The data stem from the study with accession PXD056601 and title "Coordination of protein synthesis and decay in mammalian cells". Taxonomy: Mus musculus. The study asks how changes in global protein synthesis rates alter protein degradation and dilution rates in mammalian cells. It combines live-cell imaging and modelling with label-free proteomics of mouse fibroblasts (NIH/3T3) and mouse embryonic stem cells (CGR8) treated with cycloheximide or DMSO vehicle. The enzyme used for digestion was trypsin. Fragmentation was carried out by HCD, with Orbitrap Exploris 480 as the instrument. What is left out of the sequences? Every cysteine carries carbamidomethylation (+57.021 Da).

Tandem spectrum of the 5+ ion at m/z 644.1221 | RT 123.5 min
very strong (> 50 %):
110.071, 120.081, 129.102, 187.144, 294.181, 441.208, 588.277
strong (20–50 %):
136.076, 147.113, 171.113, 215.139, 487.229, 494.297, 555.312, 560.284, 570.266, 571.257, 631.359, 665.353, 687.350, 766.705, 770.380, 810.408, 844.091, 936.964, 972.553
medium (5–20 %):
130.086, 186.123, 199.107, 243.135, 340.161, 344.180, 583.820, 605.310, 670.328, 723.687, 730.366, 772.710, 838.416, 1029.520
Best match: TPAGNFVTLEEGKGDLEEYGHDLLHTVFK (high, 99%)
Formula: C145H218N36O47
Error: -1.1 ppm
Intensity explained: 92%
Cleavages seen: 16 of 28
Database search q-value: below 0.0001
Protein: Nicotinamide phosphoribosyltransferase (Nampt, Q99KQ4)
Taxon: Mus musculus
Matched peaks: 110.071 is imm(H); 120.081 is imm(F); 129.102 is y(1)-18; 130.086 is y(1)-17; 136.076 is imm(Y); 147.113 is y(1); 171.113 is a(2); 186.123 is internal GK; 187.144 is internal TL-28; 199.107 is b(2); 215.139 is internal TL; 243.135 is internal LE; 294.181 is y(2); 340.161 is internal PAGN; 344.180 is internal TLE; 441.208 is b(5); 487.229 is internal PAGNF; 494.297 is y(4); 555.312 is y(9)^2; 560.284 is a(6); 570.266 is b(6)-18; 571.257 is b(6)-17; 583.820 is y(10)^2; 588.277 is b(6); 631.359 is y(5); 665.353 is y(11)^2; 670.328 is b(7)-17; 687.350 is b(7); 770.380 is b(8)-18; 772.710 is y(20)^3; 810.408 is y(21)^3; 844.091 is y(22)^3; 936.964 is y(16)^2; 972.553 is y(8); 1029.520 is y(18)^2